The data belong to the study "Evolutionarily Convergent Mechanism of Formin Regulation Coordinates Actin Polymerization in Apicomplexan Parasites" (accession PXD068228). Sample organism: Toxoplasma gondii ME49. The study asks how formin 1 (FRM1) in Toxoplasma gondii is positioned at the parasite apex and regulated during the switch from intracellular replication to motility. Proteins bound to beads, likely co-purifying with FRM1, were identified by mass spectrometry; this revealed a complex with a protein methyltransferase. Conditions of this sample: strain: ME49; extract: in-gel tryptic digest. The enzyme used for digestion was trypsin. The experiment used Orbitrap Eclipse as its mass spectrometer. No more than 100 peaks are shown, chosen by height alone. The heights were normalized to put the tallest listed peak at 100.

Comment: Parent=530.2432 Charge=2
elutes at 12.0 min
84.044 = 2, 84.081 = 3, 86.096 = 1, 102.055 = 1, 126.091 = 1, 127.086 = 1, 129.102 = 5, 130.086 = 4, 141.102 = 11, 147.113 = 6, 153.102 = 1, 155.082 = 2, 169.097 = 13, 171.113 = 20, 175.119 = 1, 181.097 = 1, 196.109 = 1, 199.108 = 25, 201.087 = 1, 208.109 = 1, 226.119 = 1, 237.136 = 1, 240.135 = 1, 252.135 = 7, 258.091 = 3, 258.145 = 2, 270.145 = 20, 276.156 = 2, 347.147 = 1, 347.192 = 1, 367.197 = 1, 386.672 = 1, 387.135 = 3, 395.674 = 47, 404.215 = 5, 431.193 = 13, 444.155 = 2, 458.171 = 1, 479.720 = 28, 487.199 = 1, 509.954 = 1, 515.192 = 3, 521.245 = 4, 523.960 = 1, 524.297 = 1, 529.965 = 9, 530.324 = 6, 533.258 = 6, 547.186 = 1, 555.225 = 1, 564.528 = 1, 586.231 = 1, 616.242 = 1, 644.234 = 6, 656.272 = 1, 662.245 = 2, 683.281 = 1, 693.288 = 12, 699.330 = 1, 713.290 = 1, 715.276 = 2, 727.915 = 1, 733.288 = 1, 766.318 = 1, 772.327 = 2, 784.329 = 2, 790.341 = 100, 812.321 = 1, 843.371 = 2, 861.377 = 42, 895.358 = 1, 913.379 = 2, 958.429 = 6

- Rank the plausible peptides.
  TPAPC[Carbamidomethyl]EGAEK, 0.99

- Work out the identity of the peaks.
  790.341,y(7)
395.674,y(7)²⁺
861.377,y(8)
479.720,y(9)²⁺
199.108,b(2)
270.145,b(3)
171.113,a(2)
169.097,internal-PA
431.193,y(8)²⁺
693.288,y(6)
141.102,internal-PA-CO
252.135,b(3)-H2O
958.429,y(9)
644.234,internal-PC[Carbamidomethyl]EGAE
533.258,y(5)
147.113,y(1)
404.215,y(4)
129.102,y(1)-H2O
130.086,y(1)-NH3
387.135,internal-PC[Carbamidomethyl]E
515.192,internal-PC[Carbamidomethyl]EGA
84.081,imm. K-NH3
258.091,internal-PC[Carbamidomethyl]
913.379,b(9)
772.327,y(7)-H2O
843.371,y(8)-H2O
784.329,b(8)
276.156,y(2)
84.044,imm. E-H2O
258.145,y(2)-H2O
444.155,internal-PC[Carbamidomethyl]EG
766.318,b(8)-H2O
347.147,y(6)²⁺
895.358,b(9)-H2O
181.097,b(2)-H2O
102.055,imm. E
347.192,y(3)
458.171,internal-APC[Carbamidomethyl]E
555.225,internal-PAPC[Carbamidomethyl]E
201.087,internal-AE
386.672,y(7)-H2O²⁺
656.272,b(6)
367.197,b(4)
713.290,b(7)

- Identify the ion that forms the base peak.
  m/z 790.341 = y(7); the last 7 residues (PCEGAEK), charge 1+.